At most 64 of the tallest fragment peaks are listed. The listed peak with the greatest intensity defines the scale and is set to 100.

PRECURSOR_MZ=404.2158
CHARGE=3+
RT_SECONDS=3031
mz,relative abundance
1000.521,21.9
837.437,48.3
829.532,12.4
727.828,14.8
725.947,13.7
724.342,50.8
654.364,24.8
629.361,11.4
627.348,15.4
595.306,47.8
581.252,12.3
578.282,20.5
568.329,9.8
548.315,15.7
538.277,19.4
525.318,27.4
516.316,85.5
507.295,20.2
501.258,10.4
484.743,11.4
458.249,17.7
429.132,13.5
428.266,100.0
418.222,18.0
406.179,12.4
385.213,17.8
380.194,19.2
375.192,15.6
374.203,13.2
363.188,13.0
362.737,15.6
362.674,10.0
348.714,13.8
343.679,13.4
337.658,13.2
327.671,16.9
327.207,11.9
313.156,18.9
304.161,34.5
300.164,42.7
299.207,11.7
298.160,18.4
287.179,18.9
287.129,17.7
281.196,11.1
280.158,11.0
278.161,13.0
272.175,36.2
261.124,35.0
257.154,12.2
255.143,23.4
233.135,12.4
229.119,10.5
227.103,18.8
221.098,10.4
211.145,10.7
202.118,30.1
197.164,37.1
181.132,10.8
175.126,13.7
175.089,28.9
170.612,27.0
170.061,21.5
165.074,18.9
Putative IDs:
* IPYIEHWPR: 0.99
Elemental formula: C59H83N15O13; Monoisotopic mass: 1209.6295 Da; Precursor error: -3.2 ppm; Matched intensity: 23%; Backbone bonds with an ion: 6 of 8; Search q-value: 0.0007; Source protein: Ubiquinone biosynthesis protein COQ9, mitochondrial (Coq9, Q68FT1); Location: 188-196; Species: Rattus norvegicus; Observed mass: 1209.626 Da; Termini: one end was not made by the enzyme; Order not fixed by the main ion series: I1-P2, P8-R9
Assigned peaks: b(2) 211.145, y(2)-NH3 255.143, y(2) 272.175, y(4)^2 298.160, y(5)^2 362.674, b(3) 374.203, int. IEH 380.194, y(3) 458.249, y(4)-NH3 578.282, y(4) 595.306, y(5) 724.342, y(6) 837.437

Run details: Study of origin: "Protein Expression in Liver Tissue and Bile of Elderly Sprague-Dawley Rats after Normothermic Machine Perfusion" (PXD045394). Organism of origin: Rattus norvegicus. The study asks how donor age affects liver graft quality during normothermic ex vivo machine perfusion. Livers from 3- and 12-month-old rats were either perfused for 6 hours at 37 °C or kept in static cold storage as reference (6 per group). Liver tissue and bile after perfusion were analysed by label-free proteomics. The sample: strain: Sprague-Dawley; material: liver tissue. Proteins were proteolysed with trypsin. Measurements were performed with impact II as the instrument.